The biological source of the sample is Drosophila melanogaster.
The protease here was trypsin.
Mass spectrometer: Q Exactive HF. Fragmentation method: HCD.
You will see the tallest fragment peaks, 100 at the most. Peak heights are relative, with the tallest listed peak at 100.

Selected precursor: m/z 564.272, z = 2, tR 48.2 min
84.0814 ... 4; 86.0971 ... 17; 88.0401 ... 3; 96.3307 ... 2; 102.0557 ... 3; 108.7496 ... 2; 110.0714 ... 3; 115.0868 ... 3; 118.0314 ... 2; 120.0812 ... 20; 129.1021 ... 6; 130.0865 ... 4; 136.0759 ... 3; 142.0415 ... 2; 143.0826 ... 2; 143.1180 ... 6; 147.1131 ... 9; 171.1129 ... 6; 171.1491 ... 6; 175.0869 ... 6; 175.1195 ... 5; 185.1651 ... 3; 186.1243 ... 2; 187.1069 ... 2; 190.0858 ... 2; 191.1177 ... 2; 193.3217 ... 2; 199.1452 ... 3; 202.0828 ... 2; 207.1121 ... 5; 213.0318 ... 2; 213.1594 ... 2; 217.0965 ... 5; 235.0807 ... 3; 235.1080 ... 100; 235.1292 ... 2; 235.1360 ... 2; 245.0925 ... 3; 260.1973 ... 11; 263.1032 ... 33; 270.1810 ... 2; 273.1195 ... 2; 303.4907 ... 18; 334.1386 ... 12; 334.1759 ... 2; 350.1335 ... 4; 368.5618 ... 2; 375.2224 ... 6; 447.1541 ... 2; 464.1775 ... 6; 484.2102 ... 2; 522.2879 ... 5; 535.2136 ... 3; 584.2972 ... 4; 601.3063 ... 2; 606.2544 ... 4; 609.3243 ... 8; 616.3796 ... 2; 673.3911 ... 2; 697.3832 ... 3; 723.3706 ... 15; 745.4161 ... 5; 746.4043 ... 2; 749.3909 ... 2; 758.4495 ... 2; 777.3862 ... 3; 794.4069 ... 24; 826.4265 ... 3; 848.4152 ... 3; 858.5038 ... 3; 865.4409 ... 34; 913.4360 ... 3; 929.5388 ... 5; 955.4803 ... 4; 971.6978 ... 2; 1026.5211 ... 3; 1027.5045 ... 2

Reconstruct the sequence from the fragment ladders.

Precursor m/z 564.272, charge 2+, neutral mass 1126.529 Da.

y series (read from the C-terminus; start 19.018, water plus a proton):
y1 147.1131: +128.0953 = K
y2 260.1973: +113.0842 = L/I
y3 375.2224: +115.0251 = D
y4 522.2879: +147.0655 = F
y5 609.3243: +87.0364 = S
y6 723.3706: +114.0463 = N
y7 794.4069: +71.0363 = A
y8 865.4409: +71.0340 = A
Remaining mass between the last y ion and MH+: 262.10 = a gap that could be D + F, or M + M

Take a proton (1.007) as the start and read the b series from the N-terminus:
b2 263.1032: +262.0959 = a gap that could be D + F, or M + M
b3 334.1386: +71.0354 = A
b ion 606.2544: +272.1158 = residues left unassigned

So far the sequence reads (262.0959 Da)AANSFDLK, with masses in place of the unread parts. L stands for leucine or isoleucine, which have the same mass.

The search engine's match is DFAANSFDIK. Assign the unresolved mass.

Gap 262.0959 -> DF (262.095)
Total: 1126.529 Da calculated, 1126.529 Da from the precursor.

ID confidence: near certain, 99%
Fragment matches:
m/z 147.1131: y1
m/z 260.1973: y2
m/z 375.2224: y3
m/z 522.2879: y4
m/z 609.3243: y5
m/z 723.3706: y6
m/z 794.4069: y7
m/z 865.4409: y8
m/z 263.1032: b2
m/z 334.1386: b3
m/z 606.2544: b6
m/z 129.1021: y1-18
m/z 130.0865: y1-17
m/z 777.3862: y7-17
m/z 848.4152: y8-17
m/z 245.0925: b2-18
m/z 88.0401: a1
m/z 235.1080: a2
m/z 115.0868: internal AA-28
m/z 143.0826: internal AA
m/z 202.0828: internal NS
m/z 273.1195: internal ANS
m/z 350.1335: internal SFD
m/z 464.1775: internal NSFD
m/z 84.0814: K-17 immonium
m/z 86.0971: L/I immonium
m/z 120.0812: F immonium